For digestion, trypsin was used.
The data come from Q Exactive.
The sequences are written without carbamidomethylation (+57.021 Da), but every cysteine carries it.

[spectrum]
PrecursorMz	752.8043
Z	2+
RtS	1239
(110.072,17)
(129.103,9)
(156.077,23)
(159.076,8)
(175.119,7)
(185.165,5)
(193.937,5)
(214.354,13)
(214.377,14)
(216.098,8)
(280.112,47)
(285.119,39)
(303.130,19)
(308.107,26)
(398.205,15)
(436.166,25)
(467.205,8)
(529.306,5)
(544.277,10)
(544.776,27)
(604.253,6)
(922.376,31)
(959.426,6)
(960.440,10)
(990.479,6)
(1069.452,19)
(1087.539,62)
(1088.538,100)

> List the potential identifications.
CFQFGSSSHSSHH
Confidence: 99%

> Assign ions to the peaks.
ion	m/z
imm H	110.07
y1	156.08
a2	280.11
b2	308.11
b3	436.17
y4	467.21
y5	604.25
y9	922.38
y10	1069.45
Looks chimeric with: SAGSIPGESSTPERK, charge 2, m/z 751.88; its peaks: b2 159.08, b3 216.10, b4 303.13, y4 529.31, y10 1087.54